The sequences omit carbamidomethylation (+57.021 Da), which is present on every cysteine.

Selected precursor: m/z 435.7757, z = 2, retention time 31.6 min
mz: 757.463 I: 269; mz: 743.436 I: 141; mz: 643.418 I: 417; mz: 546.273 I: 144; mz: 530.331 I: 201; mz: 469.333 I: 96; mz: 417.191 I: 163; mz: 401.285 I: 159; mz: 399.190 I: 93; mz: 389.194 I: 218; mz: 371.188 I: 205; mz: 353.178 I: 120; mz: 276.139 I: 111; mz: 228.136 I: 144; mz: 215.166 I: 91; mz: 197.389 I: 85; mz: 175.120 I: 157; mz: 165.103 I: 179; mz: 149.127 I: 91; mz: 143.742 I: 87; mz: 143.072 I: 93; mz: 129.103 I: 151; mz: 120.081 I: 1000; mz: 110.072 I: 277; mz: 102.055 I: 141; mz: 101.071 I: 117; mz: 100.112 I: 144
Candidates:
1. INLELLR - 85%
2. INIELLR - 10%
The I/L forms fit the peaks equally well.
Modifications: none
Elemental formula: C39H71N11O11
Error: +3.9 ppm
Order not fixed by the main ion series: none
Matched peaks, assuming the first: {"643.418": "y5", "757.463": "y6", "530.331": "y4", "401.285": "y3", "175.120": "y1", "228.136": "b2", "102.055": "imm(E)"}

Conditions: Digestion protease: trypsin. Note that fragmentation was by HCD.